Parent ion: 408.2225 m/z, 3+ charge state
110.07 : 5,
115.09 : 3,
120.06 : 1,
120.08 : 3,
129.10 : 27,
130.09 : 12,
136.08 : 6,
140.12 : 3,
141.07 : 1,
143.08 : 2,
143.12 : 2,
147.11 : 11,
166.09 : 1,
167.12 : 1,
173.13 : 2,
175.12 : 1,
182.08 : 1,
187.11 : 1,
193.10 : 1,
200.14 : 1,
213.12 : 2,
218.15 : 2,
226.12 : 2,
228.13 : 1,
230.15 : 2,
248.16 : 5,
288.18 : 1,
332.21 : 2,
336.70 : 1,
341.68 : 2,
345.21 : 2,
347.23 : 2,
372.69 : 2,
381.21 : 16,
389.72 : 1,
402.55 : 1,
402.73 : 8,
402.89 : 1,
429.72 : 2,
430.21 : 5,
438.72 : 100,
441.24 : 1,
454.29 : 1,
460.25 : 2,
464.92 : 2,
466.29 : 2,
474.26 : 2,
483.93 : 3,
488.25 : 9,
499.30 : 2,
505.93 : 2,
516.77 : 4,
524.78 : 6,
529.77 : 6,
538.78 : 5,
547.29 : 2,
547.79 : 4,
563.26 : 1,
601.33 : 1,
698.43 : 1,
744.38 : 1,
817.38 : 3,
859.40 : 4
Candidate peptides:
1) RLRGYDDVTK, probability 90%
PTMs: none; Formula: C52H87N17O17; Calculated mass: 1221.6466 Da; Precursor error: -0.7 ppm; Matched intensity: 69%; Bond coverage: 4 of 9; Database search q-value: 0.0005; Taxon: Homo sapiens; Order not shown by the fragments: R1-D6
Labelled peaks: y1 = 147.11, y2 = 248.16, y3 = 347.23, b6^2 = 381.21, b7^2 = 438.72, b8^2 = 488.25, b9^2 = 538.78, y1-H2O = 129.10, y1-NH3 = 130.09, y2-H2O = 230.15, b4-NH3 = 466.29, b6-NH3 = 744.38, b6-NH3^2 = 372.69, b7-NH3 = 859.40, b7-H2O^2 = 429.72, b7-NH3^2 = 430.21, b9-H2O^2 = 529.77, immonium Y = 136.08

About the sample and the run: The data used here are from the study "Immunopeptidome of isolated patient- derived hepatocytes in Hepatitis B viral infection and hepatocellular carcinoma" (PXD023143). The sample was taken from Homo sapiens. Conditions of this sample: extract: HLA-I bound peptides (immunoprecipitation). Proteolytic digestion was not part of the sample preparation. Fragmentation by HCD; spectra measured on Orbitrap Fusion Lumos.